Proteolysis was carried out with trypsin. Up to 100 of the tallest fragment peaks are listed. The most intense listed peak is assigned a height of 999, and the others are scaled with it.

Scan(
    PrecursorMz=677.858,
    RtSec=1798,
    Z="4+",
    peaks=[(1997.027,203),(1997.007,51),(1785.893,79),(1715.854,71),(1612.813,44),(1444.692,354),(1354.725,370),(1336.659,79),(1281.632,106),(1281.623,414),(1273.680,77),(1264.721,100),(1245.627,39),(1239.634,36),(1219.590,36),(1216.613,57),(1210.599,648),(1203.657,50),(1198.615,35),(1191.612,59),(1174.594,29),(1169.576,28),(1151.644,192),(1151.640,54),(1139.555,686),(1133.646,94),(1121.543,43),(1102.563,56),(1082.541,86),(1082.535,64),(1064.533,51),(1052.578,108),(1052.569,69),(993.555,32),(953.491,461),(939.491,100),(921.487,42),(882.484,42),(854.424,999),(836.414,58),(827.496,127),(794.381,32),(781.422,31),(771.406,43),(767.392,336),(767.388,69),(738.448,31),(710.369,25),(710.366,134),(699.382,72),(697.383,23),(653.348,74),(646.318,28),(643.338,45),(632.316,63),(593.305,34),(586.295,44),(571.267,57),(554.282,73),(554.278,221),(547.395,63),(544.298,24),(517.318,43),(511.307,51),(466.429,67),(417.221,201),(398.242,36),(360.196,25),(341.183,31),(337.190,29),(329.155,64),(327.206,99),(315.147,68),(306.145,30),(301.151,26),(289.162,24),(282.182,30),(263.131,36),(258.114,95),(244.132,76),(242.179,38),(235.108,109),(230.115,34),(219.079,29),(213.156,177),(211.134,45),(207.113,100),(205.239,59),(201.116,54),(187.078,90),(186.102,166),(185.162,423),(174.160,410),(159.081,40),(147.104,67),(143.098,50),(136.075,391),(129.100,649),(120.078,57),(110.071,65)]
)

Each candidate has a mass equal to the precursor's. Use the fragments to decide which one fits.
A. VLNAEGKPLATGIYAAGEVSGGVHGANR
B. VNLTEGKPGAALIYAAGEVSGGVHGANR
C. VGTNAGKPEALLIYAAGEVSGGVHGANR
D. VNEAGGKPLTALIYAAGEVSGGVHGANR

A, VLNAEGKPLATGIYAAGEVSGGVHGANR. Looking at matched b and y ions, we get 21 for A, 18 for B, 16 for C and 16 for D.

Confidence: 0.99
Fragment annotation:
* 110.071 = H immonium
* 136.075 = Y immonium
* 185.162 = a2
* 207.113 = internal YA-CO
* 230.115 = internal ATG
* 235.108 = internal YA
* 244.132 = internal VSG
* 282.182 = internal PLA
* 289.162 = y2
* 301.151 = internal VSGG
* 306.145 = internal YAA
* 327.206 = b3
* 360.196 = y3
* 398.242 = b4
* 417.221 = y4
* 554.278 = y5
* 632.316 = y14-H2O²⁺
* 653.348 = y6
* 710.369 = y7
* 767.392 = y8
* 836.414 = y9-H2O
* 854.424 = y9
* 953.491 = y10
* 1064.533 = y11-H2O
* 1082.535 = y11
* 1121.543 = y12-H2O
* 1139.555 = y12
* 1151.640 = b12
* 1191.612 = y25²⁺
* 1210.599 = y13
* 1239.634 = y26-H2O²⁺
* 1264.721 = b13
* 1281.632 = y14
* 1444.692 = y15
* 1715.854 = y18
* 1997.027 = y21